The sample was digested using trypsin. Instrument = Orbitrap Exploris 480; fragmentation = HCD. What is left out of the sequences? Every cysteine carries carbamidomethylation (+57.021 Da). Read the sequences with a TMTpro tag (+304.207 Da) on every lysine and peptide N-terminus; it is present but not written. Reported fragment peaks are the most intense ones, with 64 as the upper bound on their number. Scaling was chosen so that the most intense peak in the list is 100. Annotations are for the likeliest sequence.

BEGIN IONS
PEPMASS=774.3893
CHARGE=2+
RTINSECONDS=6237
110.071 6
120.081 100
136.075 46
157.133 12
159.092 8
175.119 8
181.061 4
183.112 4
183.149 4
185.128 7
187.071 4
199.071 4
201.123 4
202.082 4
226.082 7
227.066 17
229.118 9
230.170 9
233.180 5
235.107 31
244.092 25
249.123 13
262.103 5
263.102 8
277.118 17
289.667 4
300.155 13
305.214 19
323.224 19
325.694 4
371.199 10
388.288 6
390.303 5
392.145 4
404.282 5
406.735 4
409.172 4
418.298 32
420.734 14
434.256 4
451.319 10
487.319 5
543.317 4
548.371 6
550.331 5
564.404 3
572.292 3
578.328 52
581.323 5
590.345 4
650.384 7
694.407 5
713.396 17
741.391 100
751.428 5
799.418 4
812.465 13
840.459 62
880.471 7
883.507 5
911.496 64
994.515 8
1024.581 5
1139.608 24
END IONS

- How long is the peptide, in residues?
  Length: 10 residues.

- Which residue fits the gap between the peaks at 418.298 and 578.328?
  Peak-to-peak difference 160.030; matches cysteine (C) with carbamidomethylation, residue mass 160.031.

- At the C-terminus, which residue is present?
  The residue is asparagine (N).

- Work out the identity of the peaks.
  {"Imm-F": 120.081, "Imm-Y": 136.075, "internal AL-CO": 157.133, "internal AL": 185.128, "internal LD-CO": 201.123, "internal LD": 229.118, "internal DF-CO": 235.107, "y2-H2O": 244.092, "internal FE-CO": 249.123, "y2": 262.103, "internal DF": 263.102, "internal FE": 277.118, "internal ALD": 300.155, "whole tag": 305.214, "a1": 390.303, "y3-NH3": 392.145, "y3": 409.172, "b1": 418.298, "a2": 550.331, "b2": 578.328, "a3": 713.396, "b3": 741.391, "a4": 812.465, "b4": 840.459, "a5": 883.507, "b5": 911.496, "b6": 1024.581, "b7": 1139.608}

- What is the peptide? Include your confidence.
  LCYVALDFEN
P(correct): 99%
Alternative assignments: nothing close

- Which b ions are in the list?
  b1, b2, b3, b4, b5, b6 and b7.

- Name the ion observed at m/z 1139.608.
  That's b7 at m/z 1139.608, in other words the first 7 residues (LCYVALD), charge 1+.

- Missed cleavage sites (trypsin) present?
  It has none.

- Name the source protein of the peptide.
  Actin, alpha skeletal muscle (ACTA1, P68133), residues 218 to 227; number of other genes with the same peptide: 3.